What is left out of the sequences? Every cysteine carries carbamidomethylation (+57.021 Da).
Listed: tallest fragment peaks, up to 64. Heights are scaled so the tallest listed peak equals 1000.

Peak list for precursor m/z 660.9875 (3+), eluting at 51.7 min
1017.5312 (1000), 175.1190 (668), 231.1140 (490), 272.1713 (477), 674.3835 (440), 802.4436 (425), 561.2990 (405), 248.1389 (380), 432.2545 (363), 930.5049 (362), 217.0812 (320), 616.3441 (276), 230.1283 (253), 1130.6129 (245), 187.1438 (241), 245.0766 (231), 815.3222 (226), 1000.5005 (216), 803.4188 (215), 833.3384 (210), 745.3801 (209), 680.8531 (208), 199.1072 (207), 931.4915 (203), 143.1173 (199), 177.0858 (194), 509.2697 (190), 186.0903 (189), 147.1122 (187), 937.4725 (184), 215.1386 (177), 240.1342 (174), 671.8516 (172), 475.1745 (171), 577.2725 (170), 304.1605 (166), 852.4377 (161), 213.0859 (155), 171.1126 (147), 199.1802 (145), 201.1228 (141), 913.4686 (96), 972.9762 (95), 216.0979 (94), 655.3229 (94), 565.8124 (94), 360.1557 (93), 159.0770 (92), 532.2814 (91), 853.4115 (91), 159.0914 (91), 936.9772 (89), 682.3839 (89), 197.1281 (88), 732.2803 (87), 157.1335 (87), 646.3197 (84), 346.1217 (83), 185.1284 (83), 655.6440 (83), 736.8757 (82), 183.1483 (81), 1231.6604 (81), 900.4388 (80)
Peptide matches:
  QFTDEETLSQQLEKER (99%)
Modified residues: none | Chemical formula: C83H133N23O33 | Bond coverage: 13 of 15 | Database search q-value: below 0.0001
Ion assignments: 1017.5312 (y8) | 175.1190 (y1) | 674.3835 (y5) | 802.4436 (y6) | 561.2990 (y4) | 248.1389 (a2) | 432.2545 (y3) | 930.5049 (y7) | 217.0812 (int. TD) | 616.3441 (y10 2+) | 1130.6129 (y9) | 187.1438 (int. TL-CO) | 245.0766 (int. DE) | 1000.5005 (y8-NH3) | 833.3384 (b7-H2O) | 745.3801 (y12 2+) | 680.8531 (y11 2+) | 509.2697 (y8 2+) | 215.1386 (int. TL) | 671.8516 (y11-H2O 2+) | 475.1745 (b4-NH3) | 304.1605 (y2) | 201.1228 (int. LS) | 913.4686 (y7-NH3) | 216.0979 (int. SQ) | 655.3229 (prec-NH3 3+) | 565.8124 (y9 2+) | 360.1557 (b3-NH3) | 853.4115 (y14 2+) | 197.1281 (int. TL-H2O) | 732.2803 (b6-H2O) | 346.1217 (int. TDE) | 736.8757 (y12-NH3 2+) | 1231.6604 (y10)

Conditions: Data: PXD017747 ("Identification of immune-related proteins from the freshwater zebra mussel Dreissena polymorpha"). Organism(s): Dreissena polymorpha. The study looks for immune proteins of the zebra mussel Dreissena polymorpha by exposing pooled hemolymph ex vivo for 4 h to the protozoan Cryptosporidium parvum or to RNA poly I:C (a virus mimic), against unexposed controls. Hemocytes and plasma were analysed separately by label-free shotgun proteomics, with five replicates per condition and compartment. Protease: trypsin. Mass spectrometer used: Q Exactive HF.